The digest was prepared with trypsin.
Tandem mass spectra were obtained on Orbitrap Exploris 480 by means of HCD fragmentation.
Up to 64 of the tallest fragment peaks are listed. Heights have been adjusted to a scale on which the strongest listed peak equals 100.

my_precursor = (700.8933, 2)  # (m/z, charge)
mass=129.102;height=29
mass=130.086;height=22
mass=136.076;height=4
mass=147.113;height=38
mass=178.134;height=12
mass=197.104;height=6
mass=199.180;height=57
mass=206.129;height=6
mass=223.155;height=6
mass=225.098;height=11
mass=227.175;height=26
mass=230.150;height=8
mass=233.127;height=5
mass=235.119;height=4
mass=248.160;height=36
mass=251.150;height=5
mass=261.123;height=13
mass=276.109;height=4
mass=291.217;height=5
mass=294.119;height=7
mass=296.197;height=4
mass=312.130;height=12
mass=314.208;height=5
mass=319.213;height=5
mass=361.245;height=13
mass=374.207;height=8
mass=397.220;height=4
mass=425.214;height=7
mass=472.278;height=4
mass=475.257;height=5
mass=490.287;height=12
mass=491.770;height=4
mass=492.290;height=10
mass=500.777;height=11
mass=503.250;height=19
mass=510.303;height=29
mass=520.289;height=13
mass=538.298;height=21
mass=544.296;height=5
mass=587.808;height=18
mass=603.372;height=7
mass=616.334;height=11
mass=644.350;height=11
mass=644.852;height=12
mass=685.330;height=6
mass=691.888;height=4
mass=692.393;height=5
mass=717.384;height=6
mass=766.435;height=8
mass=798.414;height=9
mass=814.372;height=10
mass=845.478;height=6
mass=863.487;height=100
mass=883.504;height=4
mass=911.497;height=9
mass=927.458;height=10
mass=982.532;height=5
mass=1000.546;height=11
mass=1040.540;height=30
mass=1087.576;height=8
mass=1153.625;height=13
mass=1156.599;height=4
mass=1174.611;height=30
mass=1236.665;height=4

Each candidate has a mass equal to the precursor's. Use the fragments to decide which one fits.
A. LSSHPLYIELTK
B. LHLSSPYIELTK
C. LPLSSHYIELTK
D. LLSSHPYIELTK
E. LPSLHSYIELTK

D fits best. Matched b and y fragment ions: 12 for A, 14 for B, 11 for C, 21 for D and 11 for E.

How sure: confident
Assigned peaks:
y1 147.113
y2 248.160
y3 361.245
y4 490.287
y5 603.372
y6 766.435
y7 863.487
y8 1000.546
y8++ 500.777
y9 1087.576
y9++ 544.296
y10 1174.611
y10++ 587.808
y11++ 644.350
b2 227.175
b3 314.208
b5 538.298
b7 798.414
b8 911.497
b9 1040.540
b10 1153.625
y1-H2O 129.102
y1-NH3 130.086
y2-H2O 230.150
y4-H2O 472.278
y7-H2O 845.478
y8-H2O 982.532
y8-H2O++ 491.770
y10-H2O 1156.599
b3-H2O 296.197
b5-H2O 520.289
b11-H2O 1236.665
a2 199.180
a5 510.303
a8 883.504
precursor-H2O++ 691.888
int. SH-CO 197.104
int. SH 225.098
int. PY-CO 233.127
int. HP 235.119
int. PY 261.123
int. SSH-H2O 294.119
int. SSH 312.130
int. PYI 374.207
int. LSSH 425.214
int. PYIE 503.250
int. PYIEL 616.334
int. PYIELT 717.384
imm(Y) 136.076
y11++ 13C 644.852
precursor-H2O++ 13C 692.393